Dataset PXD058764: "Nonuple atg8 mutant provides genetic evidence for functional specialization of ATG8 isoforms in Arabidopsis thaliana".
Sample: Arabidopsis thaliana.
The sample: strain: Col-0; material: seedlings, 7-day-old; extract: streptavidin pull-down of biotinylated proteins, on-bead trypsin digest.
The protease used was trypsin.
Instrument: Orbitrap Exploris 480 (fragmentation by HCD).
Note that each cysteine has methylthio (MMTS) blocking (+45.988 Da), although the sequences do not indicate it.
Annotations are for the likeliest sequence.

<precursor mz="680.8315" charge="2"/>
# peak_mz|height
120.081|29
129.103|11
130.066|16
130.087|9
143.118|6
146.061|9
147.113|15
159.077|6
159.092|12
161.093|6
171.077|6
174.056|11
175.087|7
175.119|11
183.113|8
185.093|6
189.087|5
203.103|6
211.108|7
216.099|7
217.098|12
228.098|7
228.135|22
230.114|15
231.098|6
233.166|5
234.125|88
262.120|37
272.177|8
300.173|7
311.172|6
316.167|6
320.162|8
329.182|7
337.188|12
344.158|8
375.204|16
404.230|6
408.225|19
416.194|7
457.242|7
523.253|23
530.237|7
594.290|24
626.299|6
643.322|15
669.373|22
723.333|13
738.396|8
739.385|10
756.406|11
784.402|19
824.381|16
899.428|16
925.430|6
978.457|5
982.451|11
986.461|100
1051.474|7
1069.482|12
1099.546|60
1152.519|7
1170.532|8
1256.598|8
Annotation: 175.119 (y1 +R); 669.373 (y5); 784.402 (y6 +D); 899.428 (y7 +D); 986.461 (y8 +S); 1099.546 (y9 +I); 262.120 (b2 +NF); 375.204 (b3 +I); 404.230 (y3-NH3); 234.125 (a2); 120.081 (imm(F))
Top candidate: NFISDDTFFVR
How sure: secure
Modified residues: none
Formula: C63H89N15O19
Theoretical neutral mass: 1359.6459 Da
Precursor error: +1.9 ppm
Intensity explained: 44%
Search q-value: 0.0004
Residues whose order the peaks leave open: N1-F2, T7-V10